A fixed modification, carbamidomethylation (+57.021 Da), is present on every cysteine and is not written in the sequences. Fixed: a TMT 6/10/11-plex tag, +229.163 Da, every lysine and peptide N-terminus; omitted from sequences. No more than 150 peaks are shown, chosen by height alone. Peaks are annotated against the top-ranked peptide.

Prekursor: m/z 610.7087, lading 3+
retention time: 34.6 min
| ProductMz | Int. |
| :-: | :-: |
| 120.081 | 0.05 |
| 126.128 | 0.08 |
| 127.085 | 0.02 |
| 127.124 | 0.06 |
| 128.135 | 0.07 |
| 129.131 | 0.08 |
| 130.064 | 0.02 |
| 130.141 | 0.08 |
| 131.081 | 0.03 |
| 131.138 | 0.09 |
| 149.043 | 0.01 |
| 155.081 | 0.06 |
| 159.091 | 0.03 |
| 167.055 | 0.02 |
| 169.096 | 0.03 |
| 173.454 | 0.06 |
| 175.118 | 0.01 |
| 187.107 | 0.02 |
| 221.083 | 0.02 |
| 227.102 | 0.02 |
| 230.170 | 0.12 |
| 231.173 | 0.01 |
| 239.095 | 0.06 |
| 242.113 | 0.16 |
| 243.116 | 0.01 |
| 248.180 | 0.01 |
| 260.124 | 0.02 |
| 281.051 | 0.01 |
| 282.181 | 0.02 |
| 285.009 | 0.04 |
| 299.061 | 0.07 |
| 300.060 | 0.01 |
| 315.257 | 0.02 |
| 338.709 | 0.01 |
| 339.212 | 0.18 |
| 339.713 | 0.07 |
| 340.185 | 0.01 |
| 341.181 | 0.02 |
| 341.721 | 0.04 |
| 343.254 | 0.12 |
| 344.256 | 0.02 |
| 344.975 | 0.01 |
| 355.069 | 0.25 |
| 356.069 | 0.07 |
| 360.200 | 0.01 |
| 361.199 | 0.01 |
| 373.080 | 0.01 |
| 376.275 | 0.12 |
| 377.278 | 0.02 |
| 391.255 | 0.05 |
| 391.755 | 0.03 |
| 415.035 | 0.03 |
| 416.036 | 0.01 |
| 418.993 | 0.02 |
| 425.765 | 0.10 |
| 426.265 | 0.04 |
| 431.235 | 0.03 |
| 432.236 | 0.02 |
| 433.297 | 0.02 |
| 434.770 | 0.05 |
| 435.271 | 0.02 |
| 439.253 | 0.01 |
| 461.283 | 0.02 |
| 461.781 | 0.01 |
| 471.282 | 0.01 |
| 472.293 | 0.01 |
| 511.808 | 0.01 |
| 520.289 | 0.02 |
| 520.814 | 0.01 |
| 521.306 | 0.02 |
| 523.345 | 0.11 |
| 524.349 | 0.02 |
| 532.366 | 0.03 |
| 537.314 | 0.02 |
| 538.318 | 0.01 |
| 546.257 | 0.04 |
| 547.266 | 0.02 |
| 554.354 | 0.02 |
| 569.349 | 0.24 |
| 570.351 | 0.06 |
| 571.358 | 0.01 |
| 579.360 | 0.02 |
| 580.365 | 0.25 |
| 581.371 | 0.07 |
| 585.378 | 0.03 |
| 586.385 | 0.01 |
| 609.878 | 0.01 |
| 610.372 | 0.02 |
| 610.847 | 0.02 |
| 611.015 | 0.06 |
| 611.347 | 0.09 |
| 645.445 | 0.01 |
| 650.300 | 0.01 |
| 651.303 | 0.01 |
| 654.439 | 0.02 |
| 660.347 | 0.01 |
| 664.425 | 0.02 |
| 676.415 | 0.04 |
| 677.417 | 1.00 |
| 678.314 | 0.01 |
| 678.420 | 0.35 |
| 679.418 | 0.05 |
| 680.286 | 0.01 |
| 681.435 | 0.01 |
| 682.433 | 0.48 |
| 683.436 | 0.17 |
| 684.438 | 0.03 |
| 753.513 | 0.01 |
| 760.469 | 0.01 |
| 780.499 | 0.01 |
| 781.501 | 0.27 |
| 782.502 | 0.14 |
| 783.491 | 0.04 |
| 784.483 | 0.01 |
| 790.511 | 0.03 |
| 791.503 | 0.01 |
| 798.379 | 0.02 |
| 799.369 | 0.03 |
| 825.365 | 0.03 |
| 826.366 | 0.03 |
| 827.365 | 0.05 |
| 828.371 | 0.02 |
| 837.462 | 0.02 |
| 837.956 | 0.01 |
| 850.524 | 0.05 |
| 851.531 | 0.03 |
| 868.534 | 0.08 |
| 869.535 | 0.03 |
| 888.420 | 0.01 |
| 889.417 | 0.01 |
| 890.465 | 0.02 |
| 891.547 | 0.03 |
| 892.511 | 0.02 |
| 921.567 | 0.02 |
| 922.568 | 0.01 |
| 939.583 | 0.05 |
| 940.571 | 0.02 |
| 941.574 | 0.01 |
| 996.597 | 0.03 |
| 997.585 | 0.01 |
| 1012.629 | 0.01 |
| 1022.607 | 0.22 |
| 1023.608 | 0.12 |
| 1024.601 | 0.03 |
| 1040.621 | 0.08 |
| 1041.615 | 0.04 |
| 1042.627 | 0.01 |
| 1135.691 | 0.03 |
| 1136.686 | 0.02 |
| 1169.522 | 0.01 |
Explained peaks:
y1 +K 376.275
y2 +F 523.345
y3 +G 580.365
y4 +P 677.417
y4++ 339.212
y6 +TL 891.547
b1 +I 343.254
b3 +PE 569.349
b4 +I 682.433
b5 +V 781.501
b6 +S 868.534
b8 +AT 1040.621
b4-H2O 664.425
b6-H2O 850.524
b7-H2O 921.567
b8-H2O 1022.607
b9-H2O 1135.691
a1 315.257
a4 654.439
a8 1012.629
int PG-CO 127.085
int PG 155.081
int VS-H2O 169.096
int VS 187.107
int PE 227.102
int SAT-H2O 242.113
int SAT 260.124
int PEI 340.185
int PEIV 439.253
F immonium 120.081
whole tag 230.170
tag reporter 126.128
tag reporter 127.124
tag reporter 128.135
tag reporter 129.131
tag reporter 130.141
tag reporter 131.138
whole tag isotope 231.173
int SAT-H2O isotope 243.116
y4++ isotope 339.713
b1 isotope 344.256
y1 isotope 377.278
y2 isotope 524.349
b3 isotope 570.351
b3 2nd isotope 571.358
y3 isotope 581.371
y4 isotope 678.420
y4 2nd isotope 679.418
b4 isotope 683.436
b4 2nd isotope 684.438
b5 isotope 782.502
b6-H2O isotope 851.531
b6 isotope 869.535
b7-H2O isotope 922.568
b8-H2O isotope 1023.608
b9-H2O isotope 1136.686
Proposed peptide: IPEIVSATLPGFK (firm)
Modifications: only the fixed ones | Elemental formula: C81[13C]8H146N16[15N]2O22 | Monoisotopic mass: 1829.1068 Da | Share of listed intensity explained: 69% | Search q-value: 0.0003 | Residues the ladder does not order: P2-E3

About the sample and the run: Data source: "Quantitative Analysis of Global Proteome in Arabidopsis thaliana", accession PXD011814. Origin (species): Arabidopsis thaliana. Experimental condition: material: seedling. Digested with trypsin. Instrument: Q Exactive (fragmentation by HCD).